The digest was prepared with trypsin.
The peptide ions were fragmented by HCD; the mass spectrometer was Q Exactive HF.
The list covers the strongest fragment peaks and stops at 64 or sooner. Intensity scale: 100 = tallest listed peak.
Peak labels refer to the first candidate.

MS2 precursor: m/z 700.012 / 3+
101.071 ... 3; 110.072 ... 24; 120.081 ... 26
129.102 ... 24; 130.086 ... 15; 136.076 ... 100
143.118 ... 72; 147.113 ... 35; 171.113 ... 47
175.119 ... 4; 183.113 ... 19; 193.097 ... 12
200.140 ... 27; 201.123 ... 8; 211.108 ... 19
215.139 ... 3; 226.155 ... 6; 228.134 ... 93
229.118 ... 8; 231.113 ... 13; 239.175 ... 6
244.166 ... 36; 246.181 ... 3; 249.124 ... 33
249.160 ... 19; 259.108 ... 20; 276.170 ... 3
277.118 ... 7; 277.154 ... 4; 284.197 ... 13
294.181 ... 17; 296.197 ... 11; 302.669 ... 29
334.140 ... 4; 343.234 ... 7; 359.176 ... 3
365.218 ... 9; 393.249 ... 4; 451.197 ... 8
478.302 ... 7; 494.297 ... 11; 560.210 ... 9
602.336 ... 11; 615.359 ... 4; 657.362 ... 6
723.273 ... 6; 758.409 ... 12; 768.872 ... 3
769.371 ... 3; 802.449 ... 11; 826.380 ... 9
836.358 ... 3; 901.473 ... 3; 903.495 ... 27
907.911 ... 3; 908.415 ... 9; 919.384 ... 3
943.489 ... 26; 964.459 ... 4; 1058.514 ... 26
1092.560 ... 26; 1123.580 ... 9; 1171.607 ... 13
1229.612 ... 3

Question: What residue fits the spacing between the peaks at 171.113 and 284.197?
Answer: The step is 113.084; leucine or isoleucine (L/I) has residue mass 113.084 and matches it.

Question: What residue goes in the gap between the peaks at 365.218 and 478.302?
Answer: With a residue mass of 113.084, leucine or isoleucine (L/I) matches the gap of 113.084.

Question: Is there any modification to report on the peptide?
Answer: None.

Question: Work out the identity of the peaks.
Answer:
136.076 Imm-Y
143.118 a2
171.113 b2
147.113 y1
1092.560 y10
120.081 Imm-F
110.072 Imm-H
129.102 y1-H2O
183.113 y3++
294.181 y2
130.086 y1-NH3
284.197 b3
365.218 y3
826.380 y15++
478.302 y4
964.459 y17++
277.154 y2-NH3
907.911 y16++
769.371 y14++ iso1
768.872 y14++
276.170 y2-H2O
1229.612 y11

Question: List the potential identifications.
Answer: AVLYDGSYHPVDSSEIAFK
Probability: 99%
Other possibilities: nothing close

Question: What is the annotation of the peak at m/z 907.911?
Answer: m/z 907.911 is assigned as y16++, that is, the last 16 residues (YDGSYHPVDSSEIAFK), charge 2+.

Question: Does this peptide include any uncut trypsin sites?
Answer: Zero.